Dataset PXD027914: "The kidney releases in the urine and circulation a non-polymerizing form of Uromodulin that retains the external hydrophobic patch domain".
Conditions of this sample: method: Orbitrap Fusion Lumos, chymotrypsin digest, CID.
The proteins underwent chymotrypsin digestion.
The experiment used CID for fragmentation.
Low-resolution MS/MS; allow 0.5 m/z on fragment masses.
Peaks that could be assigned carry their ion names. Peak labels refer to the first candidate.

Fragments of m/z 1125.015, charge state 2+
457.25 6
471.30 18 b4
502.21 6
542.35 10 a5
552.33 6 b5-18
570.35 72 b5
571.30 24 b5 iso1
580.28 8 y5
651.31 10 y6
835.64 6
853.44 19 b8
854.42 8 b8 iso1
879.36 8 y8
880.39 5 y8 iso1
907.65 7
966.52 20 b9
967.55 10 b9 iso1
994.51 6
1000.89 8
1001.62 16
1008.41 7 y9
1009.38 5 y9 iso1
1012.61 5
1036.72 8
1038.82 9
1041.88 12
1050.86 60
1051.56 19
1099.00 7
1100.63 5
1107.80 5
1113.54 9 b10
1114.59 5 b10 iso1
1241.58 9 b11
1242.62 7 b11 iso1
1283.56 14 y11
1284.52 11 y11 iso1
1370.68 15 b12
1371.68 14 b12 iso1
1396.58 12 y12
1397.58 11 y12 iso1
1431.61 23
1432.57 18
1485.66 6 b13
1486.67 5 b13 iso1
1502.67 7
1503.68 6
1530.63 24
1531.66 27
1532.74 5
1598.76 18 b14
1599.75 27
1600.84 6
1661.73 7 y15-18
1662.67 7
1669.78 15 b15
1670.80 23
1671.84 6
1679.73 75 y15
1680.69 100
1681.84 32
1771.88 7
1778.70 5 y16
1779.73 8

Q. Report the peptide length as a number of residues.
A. Length: 20 residues.

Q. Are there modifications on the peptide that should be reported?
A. Yes, modified as follows: oxidation on M10.

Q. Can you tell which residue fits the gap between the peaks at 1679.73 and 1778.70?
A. Subtraction gives 98.97, which matches the residue mass of valine (V) (99.07).

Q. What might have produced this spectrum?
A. VIEEVPGELM[Oxidation]QEDLATDDVM, confident, 99%

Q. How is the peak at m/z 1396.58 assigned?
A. The peak at m/z 1396.58 is y12: the last 12 residues (LMQEDLATDDVM), charge 1+.